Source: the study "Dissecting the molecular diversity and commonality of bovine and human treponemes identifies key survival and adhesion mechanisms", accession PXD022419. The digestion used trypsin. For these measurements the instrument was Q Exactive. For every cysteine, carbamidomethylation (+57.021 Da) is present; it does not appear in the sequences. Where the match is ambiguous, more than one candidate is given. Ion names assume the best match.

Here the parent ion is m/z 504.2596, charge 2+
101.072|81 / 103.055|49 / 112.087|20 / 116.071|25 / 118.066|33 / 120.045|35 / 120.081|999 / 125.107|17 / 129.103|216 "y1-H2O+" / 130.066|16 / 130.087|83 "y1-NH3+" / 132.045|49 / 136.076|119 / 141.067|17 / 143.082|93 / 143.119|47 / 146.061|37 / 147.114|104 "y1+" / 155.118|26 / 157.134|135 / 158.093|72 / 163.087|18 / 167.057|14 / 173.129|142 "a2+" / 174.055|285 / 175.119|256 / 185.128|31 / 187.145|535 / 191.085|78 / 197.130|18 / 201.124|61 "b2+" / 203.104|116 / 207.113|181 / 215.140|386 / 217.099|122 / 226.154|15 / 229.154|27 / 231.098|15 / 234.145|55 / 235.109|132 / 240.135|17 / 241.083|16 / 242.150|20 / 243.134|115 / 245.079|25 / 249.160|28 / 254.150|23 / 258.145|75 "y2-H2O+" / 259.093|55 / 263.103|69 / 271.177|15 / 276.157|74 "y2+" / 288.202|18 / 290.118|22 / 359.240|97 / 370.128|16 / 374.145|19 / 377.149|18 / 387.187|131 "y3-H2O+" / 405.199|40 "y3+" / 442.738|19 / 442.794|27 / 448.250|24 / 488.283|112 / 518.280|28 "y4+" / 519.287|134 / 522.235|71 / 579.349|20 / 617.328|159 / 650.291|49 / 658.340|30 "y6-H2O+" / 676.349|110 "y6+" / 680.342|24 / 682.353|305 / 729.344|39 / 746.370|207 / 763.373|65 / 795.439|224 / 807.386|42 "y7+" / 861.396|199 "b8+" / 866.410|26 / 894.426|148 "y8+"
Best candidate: LSMGTIEEK, 99%
Mass error: +4.1 ppm
Cleavages seen: 7 of 8
From protein: ABC transporter ATP-binding protein (HMPREF9195_02167, A0AA87NNT2)
Location: 96-104
Observed mass: 1006.505 Da
Likely interfering peptide: FDEEEALR (2+, m/z 504.74): y1+ 175.119, b2+ 263.103, y2+ 288.202, y3+ 359.240, y4+ 488.283, y5+ 617.328, y6+ 746.370